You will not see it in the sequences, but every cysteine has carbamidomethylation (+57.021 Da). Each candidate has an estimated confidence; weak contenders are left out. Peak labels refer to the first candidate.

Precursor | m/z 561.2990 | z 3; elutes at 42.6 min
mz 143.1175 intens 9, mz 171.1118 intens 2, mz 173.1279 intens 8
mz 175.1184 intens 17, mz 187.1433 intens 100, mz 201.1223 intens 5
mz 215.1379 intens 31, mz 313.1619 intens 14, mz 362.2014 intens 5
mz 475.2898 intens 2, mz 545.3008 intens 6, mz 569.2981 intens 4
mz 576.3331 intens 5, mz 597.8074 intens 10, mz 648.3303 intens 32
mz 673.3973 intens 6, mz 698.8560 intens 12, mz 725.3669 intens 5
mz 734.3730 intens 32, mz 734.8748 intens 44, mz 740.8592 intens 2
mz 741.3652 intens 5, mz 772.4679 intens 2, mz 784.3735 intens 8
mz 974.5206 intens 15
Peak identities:
175.1184 y(1)
187.1433 a(2)
215.1379 b(2)
569.2981 b(11)++
597.8074 y(10)++
648.3303 y(11)++
673.3973 y(5)
698.8560 y(12)++
725.3669 y(13)-H2O++
734.3730 y(13)++
734.8748 y(13)++ M+1
772.4679 y(6)
974.5206 y(8)
Best candidate: TLATTGYSDVKELQR, very high
PTMs: none | Precursor error: +4.1 ppm | Matched intensity: 81% | Backbone bonds with an ion: 9 of 14 | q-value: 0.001 | Neutral mass: 1680.875 Da | Order not fixed by the main ion series: T1-L2, G6-Y7, S8-D9, E12-Q14

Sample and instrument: Ancient human dental calculus from Bronze and Iron Age burials was analysed by shotgun proteomics to detect dietary (dairy) proteins and their animal sources over time. Samples span the Early Bronze Age to the Late Iron Age, and some individuals were extracted twice with different protocols. Experimental condition: organism: Homo sapiens; material: dental calculus (ancient). Protease: trypsin. Run on Q Exactive HF.